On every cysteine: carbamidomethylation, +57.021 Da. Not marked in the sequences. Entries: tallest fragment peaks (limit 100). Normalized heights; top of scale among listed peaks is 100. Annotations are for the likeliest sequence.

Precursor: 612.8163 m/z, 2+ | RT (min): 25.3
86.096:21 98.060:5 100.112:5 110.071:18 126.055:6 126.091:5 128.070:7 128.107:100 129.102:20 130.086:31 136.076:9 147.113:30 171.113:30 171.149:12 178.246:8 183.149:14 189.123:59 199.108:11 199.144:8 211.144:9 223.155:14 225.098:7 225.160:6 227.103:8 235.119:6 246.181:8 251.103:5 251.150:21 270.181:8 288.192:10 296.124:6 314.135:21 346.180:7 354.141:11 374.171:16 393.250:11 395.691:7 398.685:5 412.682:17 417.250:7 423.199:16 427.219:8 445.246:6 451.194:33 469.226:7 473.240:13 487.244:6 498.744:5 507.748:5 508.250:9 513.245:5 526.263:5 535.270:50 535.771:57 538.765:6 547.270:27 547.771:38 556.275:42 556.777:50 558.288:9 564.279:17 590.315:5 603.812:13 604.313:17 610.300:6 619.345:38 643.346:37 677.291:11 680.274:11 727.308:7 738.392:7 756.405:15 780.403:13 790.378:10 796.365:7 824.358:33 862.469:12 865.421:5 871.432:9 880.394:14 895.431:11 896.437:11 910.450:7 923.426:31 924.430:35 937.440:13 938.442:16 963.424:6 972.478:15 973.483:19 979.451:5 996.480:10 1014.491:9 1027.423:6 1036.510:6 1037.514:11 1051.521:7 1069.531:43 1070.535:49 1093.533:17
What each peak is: nothing assigned
Possible identities: not identified

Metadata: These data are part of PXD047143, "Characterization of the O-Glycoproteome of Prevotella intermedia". Source species: Prevotella intermedia ATCC 25611 = DSM 20706. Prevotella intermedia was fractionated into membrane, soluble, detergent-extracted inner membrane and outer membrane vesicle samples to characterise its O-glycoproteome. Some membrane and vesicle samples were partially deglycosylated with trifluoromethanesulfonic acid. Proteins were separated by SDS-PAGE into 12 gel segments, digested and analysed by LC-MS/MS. Sample conditions: strain: ATCC 25611. Cleavage enzyme: trypsin. The peptides were measured on Orbitrap Fusion Lumos.